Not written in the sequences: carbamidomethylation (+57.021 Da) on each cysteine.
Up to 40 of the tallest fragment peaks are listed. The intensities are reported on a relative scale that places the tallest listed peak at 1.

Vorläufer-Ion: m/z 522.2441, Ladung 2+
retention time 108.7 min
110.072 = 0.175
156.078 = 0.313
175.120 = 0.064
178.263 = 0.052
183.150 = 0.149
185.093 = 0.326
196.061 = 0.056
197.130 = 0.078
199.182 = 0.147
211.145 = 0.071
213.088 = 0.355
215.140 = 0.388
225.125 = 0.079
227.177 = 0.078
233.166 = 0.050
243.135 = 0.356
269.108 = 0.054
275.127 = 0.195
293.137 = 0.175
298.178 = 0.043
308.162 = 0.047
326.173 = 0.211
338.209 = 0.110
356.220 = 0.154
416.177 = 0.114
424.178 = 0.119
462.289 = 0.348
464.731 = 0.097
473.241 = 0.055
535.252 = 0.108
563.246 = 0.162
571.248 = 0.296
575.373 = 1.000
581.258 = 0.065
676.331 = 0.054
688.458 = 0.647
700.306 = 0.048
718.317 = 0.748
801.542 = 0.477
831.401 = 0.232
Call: DPIFFMHH [very strong, 99%]
PTMs: none; Molecular formula: C50H66N12O11S; Precursor error: +4.0 ppm; Bonds covered: 7 of 7; Measured neutral mass: 1042.474 Da; Peptide ends: one end was not made by the enzyme
Ions assigned:
110.072,Imm-H
156.078,y1+
185.093,a2+
213.088,b2+
275.127,y2-H2O+
293.137,y2+
298.178,a3+
308.162,b3-H2O+
326.173,b3+
416.177,int. FMH
424.178,y3+
464.731,y7++
473.241,b4+
563.246,int. FFMH
571.248,y4+
718.317,y5+
831.401,y6+

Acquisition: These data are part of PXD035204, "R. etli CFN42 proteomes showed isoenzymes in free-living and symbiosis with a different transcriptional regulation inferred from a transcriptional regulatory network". Sample source (organism): Rhizobium etli CFN 42. Conditions of this sample: strain: CFN42; material: bacteroids from root nodules; setting: symbiosis with Phaseolus vulgaris; time: 18 days post-inoculation. Digestion protease: trypsin. Instrument used: LTQ. Fragmentation used: HCD.